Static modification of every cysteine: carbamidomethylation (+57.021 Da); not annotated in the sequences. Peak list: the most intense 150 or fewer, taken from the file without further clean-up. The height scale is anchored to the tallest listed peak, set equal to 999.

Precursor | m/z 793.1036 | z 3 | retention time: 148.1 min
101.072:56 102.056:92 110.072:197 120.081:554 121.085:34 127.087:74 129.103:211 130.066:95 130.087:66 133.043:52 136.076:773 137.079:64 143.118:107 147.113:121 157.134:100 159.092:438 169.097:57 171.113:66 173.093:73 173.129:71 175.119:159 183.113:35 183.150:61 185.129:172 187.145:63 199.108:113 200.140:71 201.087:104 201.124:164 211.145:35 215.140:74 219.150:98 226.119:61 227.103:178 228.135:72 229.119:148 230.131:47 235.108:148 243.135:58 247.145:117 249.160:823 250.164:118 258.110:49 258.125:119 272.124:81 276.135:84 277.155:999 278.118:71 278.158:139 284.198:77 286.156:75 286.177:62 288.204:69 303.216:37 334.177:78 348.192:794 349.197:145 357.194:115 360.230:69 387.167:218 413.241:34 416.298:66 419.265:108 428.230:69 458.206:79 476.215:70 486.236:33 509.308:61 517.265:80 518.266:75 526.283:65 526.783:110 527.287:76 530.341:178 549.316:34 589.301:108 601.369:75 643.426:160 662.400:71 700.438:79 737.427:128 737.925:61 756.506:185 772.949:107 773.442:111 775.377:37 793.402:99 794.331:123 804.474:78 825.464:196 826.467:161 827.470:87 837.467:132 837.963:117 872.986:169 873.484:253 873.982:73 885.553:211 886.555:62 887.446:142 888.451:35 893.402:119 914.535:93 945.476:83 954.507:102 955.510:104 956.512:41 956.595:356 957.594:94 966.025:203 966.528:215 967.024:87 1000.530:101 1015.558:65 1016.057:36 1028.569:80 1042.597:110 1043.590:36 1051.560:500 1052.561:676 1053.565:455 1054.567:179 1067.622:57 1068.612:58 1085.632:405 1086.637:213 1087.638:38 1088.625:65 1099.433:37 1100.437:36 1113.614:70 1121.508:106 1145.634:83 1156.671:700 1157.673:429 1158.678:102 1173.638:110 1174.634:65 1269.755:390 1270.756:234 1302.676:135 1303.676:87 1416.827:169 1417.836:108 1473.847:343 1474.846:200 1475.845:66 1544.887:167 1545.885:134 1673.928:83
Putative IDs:
- LYAVWAEAGFLAEAELLNLRK, probability 99%
Modified residues: none | Elemental formula: C112H173N27O30 | Monoisotopic mass: 2376.2842 Da | Precursor error: +2.0 ppm | Source protein: Transketolase (TKT, P29401) | Location: 82-102
Ion assignments:
- 102.056: immonium E
- 120.081: immonium F
- 121.085: immonium F isotope
- 129.103: y1-H2O
- 130.087: y1-NH3
- 136.076: immonium Y
- 137.079: immonium Y isotope
- 143.118: int(AV-CO)
- 147.113: y1
- 157.134: int(LA-CO)
- 159.092: immonium W
- 171.113: int(AV)
- 173.093: int(AE-CO)
- 185.129: int(LA)
- 200.140: y3-NH3^2
- 201.087: int(AE)
- 215.140: int(EL-CO)
- 228.135: int(LN)
- 230.131: int(WA-CO)
- 235.108: int(YA)
- 243.135: int(EL)
- 249.160: a2
- 250.164: a2 isotope
- 258.110: int(EAG)
- 258.125: int(WA)
- 272.124: int(AEA)
- 276.135: int(AGF)
- 277.155: b2
- 278.158: b2 isotope
- 286.156: int(VW)
- 303.216: y2
- 334.177: int(YAV)
- 348.192: b3
- 349.197: b3 isotope
- 357.194: int(AVW)
- 387.167: int(WAE)
- 416.298: y3
- 428.230: int(AVWA)
- 458.206: int(WAEA)
- 486.236: int(VWAE)
- 530.341: y4
- 643.426: y5
- 737.427: y13^2
- 737.925: y13^2 isotope
- 756.506: y6
- 772.949: y14^2
- 837.467: y15^2
- 837.963: y15^2 isotope
- 872.986: y16^2
- 873.484: y16^2 isotope
- 873.982: y16^2 2nd isotope
- 885.553: y7
- 886.555: y7 isotope
- 956.595: y8
- 957.594: y8 isotope
- 966.025: y17^2
- 966.528: y17^2 isotope
- 967.024: y17^2 2nd isotope
- 1015.558: y18^2
- 1016.057: y18^2 isotope
- 1067.622: y9-H2O
- 1068.612: y9-NH3
- 1085.632: y9
- 1086.637: y9 isotope
- 1087.638: y9 2nd isotope
- 1156.671: y10
- 1157.673: y10 isotope
- 1158.678: y10 2nd isotope
- 1269.755: y11
- 1270.756: y11 isotope
- 1416.827: y12
- 1417.836: y12 isotope
- 1473.847: y13
- 1474.846: y13 isotope
- 1475.845: y13 2nd isotope
- 1544.887: y14
- 1545.885: y14 isotope
- 1673.928: y15

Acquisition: The sample comes from Homo sapiens. Experimental condition: material: stimulated saliva; extract: LysC and trypsin digest; method: nano-LC C18 reversed phase, Q Exactive HF, top12 DDA HCD. Peptides were fragmented with HCD.